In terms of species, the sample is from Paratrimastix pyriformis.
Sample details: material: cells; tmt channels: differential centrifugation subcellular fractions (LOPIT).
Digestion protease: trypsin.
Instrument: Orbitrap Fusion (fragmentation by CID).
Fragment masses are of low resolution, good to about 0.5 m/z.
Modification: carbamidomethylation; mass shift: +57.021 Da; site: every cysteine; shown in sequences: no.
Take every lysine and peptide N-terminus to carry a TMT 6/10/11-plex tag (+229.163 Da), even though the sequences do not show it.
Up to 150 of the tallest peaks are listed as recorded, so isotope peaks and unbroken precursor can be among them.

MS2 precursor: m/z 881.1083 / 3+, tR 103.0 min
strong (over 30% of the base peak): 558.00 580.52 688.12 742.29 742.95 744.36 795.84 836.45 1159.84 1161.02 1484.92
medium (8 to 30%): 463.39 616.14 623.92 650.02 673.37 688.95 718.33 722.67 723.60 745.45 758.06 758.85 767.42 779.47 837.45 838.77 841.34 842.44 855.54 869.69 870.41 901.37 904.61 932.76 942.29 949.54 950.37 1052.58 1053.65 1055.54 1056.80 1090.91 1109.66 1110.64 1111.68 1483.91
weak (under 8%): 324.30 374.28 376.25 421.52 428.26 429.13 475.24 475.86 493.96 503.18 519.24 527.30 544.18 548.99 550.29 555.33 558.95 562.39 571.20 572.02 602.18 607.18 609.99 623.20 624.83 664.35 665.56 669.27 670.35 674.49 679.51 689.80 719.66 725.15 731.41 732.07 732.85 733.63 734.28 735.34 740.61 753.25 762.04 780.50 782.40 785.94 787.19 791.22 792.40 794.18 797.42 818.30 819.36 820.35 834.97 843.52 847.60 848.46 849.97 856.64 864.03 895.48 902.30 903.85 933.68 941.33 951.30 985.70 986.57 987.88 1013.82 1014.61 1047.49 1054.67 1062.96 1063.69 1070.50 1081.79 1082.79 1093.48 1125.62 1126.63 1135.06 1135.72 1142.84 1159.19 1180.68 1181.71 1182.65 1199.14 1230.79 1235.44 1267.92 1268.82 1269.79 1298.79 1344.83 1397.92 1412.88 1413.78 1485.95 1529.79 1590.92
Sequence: LVFEHMQMESAGPNPQLEQAR - 99%
Modified residues: only the fixed ones | Elemental formula: C111[13C]4H182N31[15N]O35S2 | Theoretical neutral mass: 2640.2991 Da | Matched intensity: 22% | Cleavages seen: 12 of 20 | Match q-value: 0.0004 | From protein: Adaptor protein complex 1 (AP-1) (PAPYR_3422, A0ABQ8UMI6) | Location: 218-238 | Species: Paratrimastix pyriformis | Neutral mass: 2640.303 Da
Ions assigned: 374.28 (y3+); 503.18 (y4+); 558.00 (b7++); 616.14 (y5+); 688.12 (b9++); 718.33 (b4+); 744.36 (y6+); 745.45 (y6+ iso1); 758.06 (b11-H2O++); 795.84 (b12++); 841.34 (y7+); 855.54 (b5+); 856.64 (b5+ iso1); 901.37 (b14++); 949.54 (b15++); 1052.58 (y9+); 1109.66 (y10+); 1180.68 (y11+)